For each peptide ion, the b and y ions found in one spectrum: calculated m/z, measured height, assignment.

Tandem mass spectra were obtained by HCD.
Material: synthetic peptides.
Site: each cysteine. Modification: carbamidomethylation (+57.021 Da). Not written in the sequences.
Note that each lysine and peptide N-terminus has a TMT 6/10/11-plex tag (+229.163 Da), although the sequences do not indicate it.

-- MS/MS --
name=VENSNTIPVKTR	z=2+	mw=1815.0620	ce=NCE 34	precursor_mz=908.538
idx	Product m/z	I	ion
1	175.119	450	y1
2	276.167	110	y2
3	329.239	629	b1
4	458.281	599	b2
5	572.324	230	b3
6	579.364	40	y8^2+
7	633.424	80	y3
8	659.356	150	b4
9	744.423	110	y11^2+
10	770.959	130	b10^2+
11	773.399	180	b5
12	821.482	230	b11^2+
13	829.546	999	y5
14	874.447	380	b6
15	942.630	100	y6
16	987.531	430	b7
17	1043.677	150	y7
18	1157.720	110	y8
19	1244.752	140	y9
20	1358.795	190	y10

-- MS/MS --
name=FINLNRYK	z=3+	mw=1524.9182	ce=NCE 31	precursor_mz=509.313
idx	Product m/z	I	ion
1	270.173	80	y2^2+
2	348.224	130	y3^2+
3	376.276	999	y1
4	377.239	290	b1
5	405.245	90	y4^2+
6	461.787	80	y5^2+
7	490.323	340	b2
8	494.301	759	b6^2+
9	518.809	100	y6^2+
10	539.339	879	y2
11	575.351	320	y7^2+
12	604.366	679	b3
13	717.450	260	b4
14	809.483	10	y4
15	831.493	110	b5
16	1149.694	10	y7

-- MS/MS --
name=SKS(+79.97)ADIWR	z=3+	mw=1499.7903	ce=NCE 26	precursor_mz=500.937
idx	Product m/z	I	ion
1	175.119	50	y1
2	337.734	20	b2^2+
3	361.198	20	y2
4	421.233	30	b3^2+
5	456.751	10	b4^2+
6	474.282	999	y3
7	514.265	190	b5^2+
8	570.807	40	b6^2+
9	589.309	10	y4
10	660.346	30	y5
11	663.847	30	b7^2+